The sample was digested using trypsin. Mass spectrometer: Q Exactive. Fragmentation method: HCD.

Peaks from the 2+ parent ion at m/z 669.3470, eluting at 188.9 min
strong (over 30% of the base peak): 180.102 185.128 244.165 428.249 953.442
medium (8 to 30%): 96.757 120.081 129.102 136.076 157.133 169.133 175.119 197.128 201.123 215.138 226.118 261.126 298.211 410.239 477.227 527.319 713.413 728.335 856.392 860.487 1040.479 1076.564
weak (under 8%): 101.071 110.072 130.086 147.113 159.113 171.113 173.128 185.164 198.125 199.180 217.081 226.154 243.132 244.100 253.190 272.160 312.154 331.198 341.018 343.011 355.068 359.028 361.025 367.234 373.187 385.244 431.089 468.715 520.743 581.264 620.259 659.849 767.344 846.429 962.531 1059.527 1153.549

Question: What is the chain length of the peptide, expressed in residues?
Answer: Length: 11 residues.

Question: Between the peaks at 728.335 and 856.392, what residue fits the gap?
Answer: The gap comes to 128.057. The residue that fits is glutamine (Q), residue mass 128.059.

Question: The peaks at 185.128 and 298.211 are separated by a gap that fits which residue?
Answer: Spacing 113.083 -> leucine or isoleucine (L/I), residue mass 113.084.

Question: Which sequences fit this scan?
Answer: LALSPQFYNER (99%)

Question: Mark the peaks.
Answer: y1 +R = 175.119 | y4 +YNE = 581.264 | y5 +F = 728.335 | y6 +Q = 856.392 | y7 +P = 953.442 | y7 2+ = 477.227 | y8 +S = 1040.479 | y8 2+ = 520.743 | b2 +LA = 185.128 | b3 +L = 298.211 | b4 +S = 385.244 | y7-NH3 2+ = 468.715 | b4-H2O = 367.234 | a2 = 157.133 | ALS internal = 272.160 | PQF internal = 373.187 | imm. Q = 101.071 | imm. F = 120.081 | imm. Y = 136.076
Probably mixed in: IM(ox)NTFSVVPSPK, 2+, precursor 668.35. Ions: y1 = 147.113 | y2 = 244.165 | b2 = 261.126 | y3 = 331.198 | y4 = 428.249 | y5 = 527.319 | y7 = 713.413 | y8 = 860.487